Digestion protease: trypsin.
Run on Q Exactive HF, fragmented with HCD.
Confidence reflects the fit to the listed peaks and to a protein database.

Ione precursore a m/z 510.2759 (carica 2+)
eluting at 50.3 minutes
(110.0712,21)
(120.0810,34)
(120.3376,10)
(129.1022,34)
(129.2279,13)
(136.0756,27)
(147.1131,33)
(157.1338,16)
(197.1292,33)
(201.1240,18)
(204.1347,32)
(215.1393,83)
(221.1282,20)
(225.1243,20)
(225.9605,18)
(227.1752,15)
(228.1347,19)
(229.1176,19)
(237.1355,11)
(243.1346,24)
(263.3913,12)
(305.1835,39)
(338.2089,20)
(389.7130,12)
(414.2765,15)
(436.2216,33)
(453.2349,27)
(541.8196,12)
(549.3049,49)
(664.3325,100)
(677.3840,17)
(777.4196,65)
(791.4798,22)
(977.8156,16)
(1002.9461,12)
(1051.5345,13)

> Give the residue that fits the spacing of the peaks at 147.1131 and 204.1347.
The spacing of 57.0216 matches glycine (G), whose residue mass is 57.0215.

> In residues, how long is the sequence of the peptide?
9 residues in total.

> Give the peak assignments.
129.1022 (y1-H2O) | 147.1131 (y1) | 201.1240 (internal LD-CO) | 204.1347 (y2) | 215.1393 (a2) | 225.1243 (b2-H2O) | 227.1752 (internal LL) | 229.1176 (internal LD) | 243.1346 (b2) | 305.1835 (y3) | 338.2089 (b3-H2O) | 436.2216 (y4) | 453.2349 (b4-H2O) | 549.3049 (y5) | 664.3325 (y6) | 777.4196 (y7)

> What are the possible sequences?
ELLDLMTGK
Confidence: confident

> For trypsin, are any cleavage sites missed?
Zero.

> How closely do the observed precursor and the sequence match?
m/z (calc) = 510.2757; error = +0.4 ppm.

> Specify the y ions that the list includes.
y1, y2, y3, y4, y5, y6 and y7.